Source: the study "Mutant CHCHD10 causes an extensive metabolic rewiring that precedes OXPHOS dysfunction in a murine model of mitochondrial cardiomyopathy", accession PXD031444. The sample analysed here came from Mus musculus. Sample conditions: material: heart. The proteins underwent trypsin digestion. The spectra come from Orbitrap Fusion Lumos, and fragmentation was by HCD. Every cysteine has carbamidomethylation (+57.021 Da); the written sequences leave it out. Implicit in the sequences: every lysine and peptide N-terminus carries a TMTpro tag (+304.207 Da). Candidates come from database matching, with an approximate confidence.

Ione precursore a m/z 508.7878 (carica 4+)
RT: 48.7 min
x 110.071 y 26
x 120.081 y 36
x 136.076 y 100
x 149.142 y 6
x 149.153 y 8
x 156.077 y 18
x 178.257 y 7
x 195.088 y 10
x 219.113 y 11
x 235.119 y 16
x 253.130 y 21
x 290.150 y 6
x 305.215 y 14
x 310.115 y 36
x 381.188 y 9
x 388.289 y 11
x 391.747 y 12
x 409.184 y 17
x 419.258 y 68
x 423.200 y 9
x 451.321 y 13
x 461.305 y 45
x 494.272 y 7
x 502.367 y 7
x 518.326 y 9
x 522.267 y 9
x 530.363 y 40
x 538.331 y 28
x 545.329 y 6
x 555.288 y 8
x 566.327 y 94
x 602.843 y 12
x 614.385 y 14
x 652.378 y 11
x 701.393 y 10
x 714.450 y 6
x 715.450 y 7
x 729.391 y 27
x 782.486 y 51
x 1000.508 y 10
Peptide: NFYVDGHIPKPH
Reliability: 0.99
Monoisotopic mass: 2031.1187 Da | Precursor error: +1.7 ppm | Share of listed intensity explained: 79% | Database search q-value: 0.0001 | Measured neutral mass: 2031.122 Da
Peaks accounted for:
x 110.071 y 26 ion imm H
x 120.081 y 36 ion imm F
x 136.076 y 100 ion imm Y
x 149.142 y 6 ion unassigned
x 149.153 y 8 ion unassigned
x 156.077 y 18 ion y1
x 178.257 y 7 ion unassigned
x 195.088 y 10 ion int GH
x 219.113 y 11 ion unassigned
x 235.119 y 16 ion y2-H2O
x 253.130 y 21 ion y2
x 290.150 y 6 ion unassigned
x 305.215 y 14 ion tag ion
x 310.115 y 36 ion int DGH
x 381.188 y 9 ion unassigned
x 388.289 y 11 ion unassigned
x 391.747 y 12 ion y4 2+
x 409.184 y 17 ion int VDGH
x 419.258 y 68 ion b1
x 423.200 y 9 ion int DGHI
x 451.321 y 13 ion unassigned
x 461.305 y 45 ion unassigned
x 494.272 y 7 ion unassigned
x 502.367 y 7 ion int PK-CO
x 518.326 y 9 ion unassigned
x 522.267 y 9 ion unassigned
x 530.363 y 40 ion int PK
x 538.331 y 28 ion a2
x 545.329 y 6 ion y7 2+
x 555.288 y 8 ion unassigned
x 566.327 y 94 ion b2
x 602.843 y 12 ion y8 2+
x 614.385 y 14 ion unassigned
x 652.378 y 11 ion y9 2+
x 701.393 y 10 ion a3
x 714.450 y 6 ion unassigned
x 715.450 y 7 ion unassigned
x 729.391 y 27 ion b3
x 782.486 y 51 ion y4
x 1000.508 y 10 ion b6